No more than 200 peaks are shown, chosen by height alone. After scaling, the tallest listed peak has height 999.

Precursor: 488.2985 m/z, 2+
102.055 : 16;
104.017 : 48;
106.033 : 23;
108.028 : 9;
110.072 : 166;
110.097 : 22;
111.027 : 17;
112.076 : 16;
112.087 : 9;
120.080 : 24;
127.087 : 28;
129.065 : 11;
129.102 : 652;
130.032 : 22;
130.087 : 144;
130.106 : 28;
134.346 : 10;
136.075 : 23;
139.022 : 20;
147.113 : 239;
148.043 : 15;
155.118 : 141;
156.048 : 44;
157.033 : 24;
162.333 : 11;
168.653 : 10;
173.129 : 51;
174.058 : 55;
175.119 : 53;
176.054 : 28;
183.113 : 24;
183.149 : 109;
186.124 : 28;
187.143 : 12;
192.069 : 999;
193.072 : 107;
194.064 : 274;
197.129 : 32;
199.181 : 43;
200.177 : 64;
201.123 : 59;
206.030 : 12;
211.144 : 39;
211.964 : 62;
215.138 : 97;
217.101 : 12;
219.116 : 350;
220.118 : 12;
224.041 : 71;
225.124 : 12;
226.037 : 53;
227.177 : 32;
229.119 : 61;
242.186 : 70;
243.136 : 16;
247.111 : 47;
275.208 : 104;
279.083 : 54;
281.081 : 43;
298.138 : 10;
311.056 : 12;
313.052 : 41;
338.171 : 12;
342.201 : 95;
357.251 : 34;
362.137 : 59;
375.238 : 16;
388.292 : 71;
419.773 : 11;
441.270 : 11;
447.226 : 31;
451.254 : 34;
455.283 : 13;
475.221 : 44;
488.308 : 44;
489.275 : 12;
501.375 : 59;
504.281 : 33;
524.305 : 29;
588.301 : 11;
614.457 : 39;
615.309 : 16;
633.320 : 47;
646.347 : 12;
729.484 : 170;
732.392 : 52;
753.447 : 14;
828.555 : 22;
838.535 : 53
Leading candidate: M[Oxidation]VDIIIKK [0.99]
Cleavages seen: 7 of 7
Protein match: Pyrimidine-nucleoside phosphorylase (pdp, P39142)
Position in protein: 3-10
Protein's organism: Bacillus subtilis
Peak annotations: 129.102 y1-18 | 130.087 y1-17 | 130.106 y1-18 isotope | 147.113 y1 | 183.113 b2-64 | 219.116 a2 | 220.118 a2 isotope | 247.111 b2 | 275.208 y2 | 298.138 b3-64 | 342.201 DII internal | 362.137 b3 | 388.292 y3 | 441.270 VDII internal | 447.226 a4 | 455.283 DIII internal | 475.221 b4 | 501.375 y4 | 524.305 b5-64 | 588.301 b5 | 614.457 y5 | 729.484 y6 | 828.555 y7

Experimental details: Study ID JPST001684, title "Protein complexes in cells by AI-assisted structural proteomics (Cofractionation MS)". Organism: Bacillus subtilis subsp. subtilis str. 168. Experimental condition: strain: 168. Enzymatic digestion was performed using trypsin. MS used: Q Exactive.